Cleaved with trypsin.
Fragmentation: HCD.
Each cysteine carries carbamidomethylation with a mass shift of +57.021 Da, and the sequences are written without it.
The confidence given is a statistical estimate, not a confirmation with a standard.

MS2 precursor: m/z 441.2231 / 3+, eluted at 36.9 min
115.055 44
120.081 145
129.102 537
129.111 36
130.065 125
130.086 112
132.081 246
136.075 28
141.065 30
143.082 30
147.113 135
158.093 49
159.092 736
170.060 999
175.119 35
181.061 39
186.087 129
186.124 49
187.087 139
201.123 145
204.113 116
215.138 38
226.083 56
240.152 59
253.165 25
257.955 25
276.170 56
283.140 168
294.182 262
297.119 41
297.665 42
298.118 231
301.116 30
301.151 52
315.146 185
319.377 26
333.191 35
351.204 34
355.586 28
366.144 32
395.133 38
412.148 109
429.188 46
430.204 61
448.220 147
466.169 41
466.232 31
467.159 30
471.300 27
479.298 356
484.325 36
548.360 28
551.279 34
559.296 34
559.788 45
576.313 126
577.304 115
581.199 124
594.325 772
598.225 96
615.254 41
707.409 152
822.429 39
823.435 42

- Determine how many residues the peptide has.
  The peptide has 11 residues.

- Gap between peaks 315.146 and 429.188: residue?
  The gap equals 114.042 and corresponds to asparagine (N), which has a residue mass of 114.043.

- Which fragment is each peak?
  147.113 = y1, 294.182 = y2, 479.298 = y4, 240.152 = y4(2+), 594.325 = y5, 297.665 = y5(2+), 707.409 = y6, 822.429 = y7, 315.146 = b2, 429.188 = b3, 615.254 = b5, 129.102 = y1-18, 130.086 = y1-17, 276.170 = y2-18, 577.304 = y5-17, 298.118 = b2-17, 598.225 = b5-17, 158.093 = internal NA-28, 186.087 = internal NA, 186.124 = internal GK, 301.116 = internal NAD, 301.151 = internal N[Deamidated]GK, 333.191 = internal GKF, 448.220 = internal N[Deamidated]GKF, 120.081 = immonium F, 159.092 = immonium W

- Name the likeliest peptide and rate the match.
  WQNADLN[Deamidated]GKFK (high)

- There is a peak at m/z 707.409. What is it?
  That peak, m/z 707.409, is y6: the last 6 residues (LNGKFK), charge 1+.

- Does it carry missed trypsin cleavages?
  Yes; the enzyme missed 1, after K9.

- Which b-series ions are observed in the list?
  b2, b3 and b5.